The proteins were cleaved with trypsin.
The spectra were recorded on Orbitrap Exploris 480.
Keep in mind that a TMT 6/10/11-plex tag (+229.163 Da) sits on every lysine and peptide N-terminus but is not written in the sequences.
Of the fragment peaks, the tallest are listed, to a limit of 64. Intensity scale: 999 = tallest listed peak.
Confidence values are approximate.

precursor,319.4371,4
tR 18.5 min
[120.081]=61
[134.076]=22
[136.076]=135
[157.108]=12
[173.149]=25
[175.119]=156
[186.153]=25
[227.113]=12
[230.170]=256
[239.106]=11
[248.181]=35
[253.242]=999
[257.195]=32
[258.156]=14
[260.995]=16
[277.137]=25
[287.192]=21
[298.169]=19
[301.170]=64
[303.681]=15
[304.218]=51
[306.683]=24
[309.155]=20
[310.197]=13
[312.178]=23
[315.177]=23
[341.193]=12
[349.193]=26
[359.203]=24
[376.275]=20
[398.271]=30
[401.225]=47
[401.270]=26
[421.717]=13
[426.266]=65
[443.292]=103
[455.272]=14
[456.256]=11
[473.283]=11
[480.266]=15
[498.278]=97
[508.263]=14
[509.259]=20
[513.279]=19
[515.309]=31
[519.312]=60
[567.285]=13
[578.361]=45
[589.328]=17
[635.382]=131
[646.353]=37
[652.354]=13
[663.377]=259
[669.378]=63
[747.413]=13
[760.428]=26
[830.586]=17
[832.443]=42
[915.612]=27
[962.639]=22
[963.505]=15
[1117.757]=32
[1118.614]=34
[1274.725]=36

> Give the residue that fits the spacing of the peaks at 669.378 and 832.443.
The observed gap, 163.065, agrees with the residue mass of tyrosine (Y), 163.063.

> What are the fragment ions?
- y1, 175.119
- y4, 515.309
- y4++, 258.156
- y5++, 306.683
- y6, 669.378
- y7, 832.443
- b1, 287.192
- b2, 443.292
- b3++, 303.681
- b4, 663.377
- b5, 760.428
- y1-H2O, 157.108
- y3-NH3, 401.225
- y4-NH3, 498.278
- y5-NH3++, 298.169
- y6-NH3, 652.354
- b2-NH3, 426.266
- b3-NH3, 589.328
- b4-NH3, 646.353
- a3, 578.361
- a4, 635.382
- precursor-NH3++++, 315.177
- precursor, 1274.725
- int PSR, 341.193
- Imm-Y, 136.076
- cleaved tag, 230.170

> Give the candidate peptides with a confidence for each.
1. GRYGPPSRR, 0.99